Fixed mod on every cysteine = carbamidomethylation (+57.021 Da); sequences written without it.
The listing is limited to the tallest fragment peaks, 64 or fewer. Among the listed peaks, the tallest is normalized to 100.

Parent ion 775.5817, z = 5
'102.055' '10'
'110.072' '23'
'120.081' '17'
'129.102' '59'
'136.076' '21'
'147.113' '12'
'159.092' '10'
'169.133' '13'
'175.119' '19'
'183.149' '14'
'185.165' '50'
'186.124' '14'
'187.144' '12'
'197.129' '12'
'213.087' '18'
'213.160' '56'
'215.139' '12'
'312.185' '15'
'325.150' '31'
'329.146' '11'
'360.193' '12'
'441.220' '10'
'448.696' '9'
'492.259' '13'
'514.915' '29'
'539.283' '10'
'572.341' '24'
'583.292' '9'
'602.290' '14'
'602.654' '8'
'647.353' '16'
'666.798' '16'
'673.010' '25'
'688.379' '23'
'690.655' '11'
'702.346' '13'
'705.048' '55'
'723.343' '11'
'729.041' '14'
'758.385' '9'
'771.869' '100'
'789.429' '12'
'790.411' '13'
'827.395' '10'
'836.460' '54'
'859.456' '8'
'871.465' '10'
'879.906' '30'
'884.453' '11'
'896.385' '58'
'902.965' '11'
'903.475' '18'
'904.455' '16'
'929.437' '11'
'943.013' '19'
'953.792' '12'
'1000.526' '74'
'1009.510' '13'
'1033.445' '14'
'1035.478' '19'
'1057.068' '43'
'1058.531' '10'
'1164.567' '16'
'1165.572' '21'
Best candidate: EGK[Formyl]PVYISLPHFLHASPDVSEPIEGLHPNEDEHR
P(correct): 0.20
Could also be: [Formyl]-EGKPVYISLPHFLHASPDVSEPIEGLHPNEDEHR - 0.15
Positional isomers that this scan does not fully resolve.
Ions assigned for the first candidate: 175.119 [y1] | 441.220 [y3] | 896.385 [y7] | 448.696 [y7 2+] | 1033.445 [y8] | 666.798 [y11 2+] | 723.343 [y12 2+] | 771.869 [y13 2+] | 514.915 [y13 3+] | 879.906 [y15 2+] | 929.437 [y16 2+] | 1035.478 [y18 2+] | 690.655 [y18 3+] | 953.792 [y25 3+] | 539.283 [b5] | 702.346 [b6] | 859.456 [b15 2+] | 902.965 [b16 2+] | 673.010 [b18 3+] | 325.150 [b3-H2O] | 884.453 [b8-H2O] | 102.055 [a1] | 169.133 [int. PV-CO] | 197.129 [int. PV] | 213.087 [int. PD] | 360.193 [int. PVY] | 647.353 [int. PIEGLH] | 110.072 [immonium H] | 120.081 [immonium F] | 136.076 [immonium Y] | 903.475 [b16 2+ isotope]

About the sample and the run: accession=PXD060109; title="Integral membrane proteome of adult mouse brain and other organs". The sample originates from Mus musculus. Sample conditions: genotype: wild type; material: skeletal muscle; extract: integral membrane fraction (carbonate-extracted); time: adult. Digestion protease: trypsin.